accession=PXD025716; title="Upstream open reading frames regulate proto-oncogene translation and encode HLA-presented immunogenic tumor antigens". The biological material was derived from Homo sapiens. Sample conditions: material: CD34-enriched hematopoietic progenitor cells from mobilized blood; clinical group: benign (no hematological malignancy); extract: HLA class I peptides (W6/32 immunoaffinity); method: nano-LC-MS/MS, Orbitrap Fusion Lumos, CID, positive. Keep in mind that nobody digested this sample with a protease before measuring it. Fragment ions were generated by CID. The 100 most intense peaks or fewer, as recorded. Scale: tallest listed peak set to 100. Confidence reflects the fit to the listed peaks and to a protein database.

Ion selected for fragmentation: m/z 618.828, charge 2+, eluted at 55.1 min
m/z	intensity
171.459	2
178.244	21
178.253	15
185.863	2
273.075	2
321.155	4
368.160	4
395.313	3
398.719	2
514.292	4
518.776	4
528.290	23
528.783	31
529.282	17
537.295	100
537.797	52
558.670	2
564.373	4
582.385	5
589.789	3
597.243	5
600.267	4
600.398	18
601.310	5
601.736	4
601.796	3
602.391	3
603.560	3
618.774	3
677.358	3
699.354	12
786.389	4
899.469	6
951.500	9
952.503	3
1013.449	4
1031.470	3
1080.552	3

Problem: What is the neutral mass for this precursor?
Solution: It comes to 1235.641 Da, via (m/z − 1.00728) × 2.

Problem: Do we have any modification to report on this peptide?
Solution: No, nothing to report.

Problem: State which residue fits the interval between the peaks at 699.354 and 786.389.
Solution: Spacing 87.035 -> serine (S), residue mass 87.032.

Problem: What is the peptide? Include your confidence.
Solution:
- RENWISLRY: 99%

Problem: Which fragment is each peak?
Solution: y7 (951.500); y8 (1080.552); b5 (699.354); b6 (786.389); b7 (899.469); b8(2+) (528.290); y2-NH3 (321.155); y7 iso1 (952.503)